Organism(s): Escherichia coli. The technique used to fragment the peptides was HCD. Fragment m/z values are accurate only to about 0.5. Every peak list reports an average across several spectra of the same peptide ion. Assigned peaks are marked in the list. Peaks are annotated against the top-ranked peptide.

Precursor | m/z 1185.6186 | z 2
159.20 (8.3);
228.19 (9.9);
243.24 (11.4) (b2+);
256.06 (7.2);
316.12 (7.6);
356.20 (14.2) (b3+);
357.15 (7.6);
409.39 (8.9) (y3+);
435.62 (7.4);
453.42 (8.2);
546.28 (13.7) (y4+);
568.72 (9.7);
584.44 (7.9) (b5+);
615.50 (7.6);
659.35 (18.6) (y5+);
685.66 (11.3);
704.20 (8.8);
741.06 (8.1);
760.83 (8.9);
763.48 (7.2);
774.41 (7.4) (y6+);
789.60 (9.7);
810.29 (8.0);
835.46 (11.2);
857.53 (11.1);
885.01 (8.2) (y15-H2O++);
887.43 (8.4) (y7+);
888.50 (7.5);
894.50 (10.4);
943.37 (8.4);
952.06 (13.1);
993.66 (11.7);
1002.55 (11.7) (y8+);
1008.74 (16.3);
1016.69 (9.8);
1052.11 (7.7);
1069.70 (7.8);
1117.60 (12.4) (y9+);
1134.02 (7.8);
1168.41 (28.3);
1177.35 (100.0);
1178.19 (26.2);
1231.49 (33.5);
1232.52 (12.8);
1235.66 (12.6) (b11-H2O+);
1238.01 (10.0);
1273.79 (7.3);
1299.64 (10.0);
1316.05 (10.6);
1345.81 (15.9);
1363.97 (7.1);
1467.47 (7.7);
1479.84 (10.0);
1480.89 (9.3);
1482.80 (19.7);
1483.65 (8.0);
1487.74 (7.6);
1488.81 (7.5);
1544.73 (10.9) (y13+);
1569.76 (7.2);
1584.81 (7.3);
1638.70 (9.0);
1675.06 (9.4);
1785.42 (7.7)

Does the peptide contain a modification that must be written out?
None.

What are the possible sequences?
* QNLLDIESLKVDDLDIHAYR | 0.99

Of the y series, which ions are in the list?
y3, y4, y5, y6, y7, y8, y9 and y13.

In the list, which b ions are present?
b2, b3 and b5.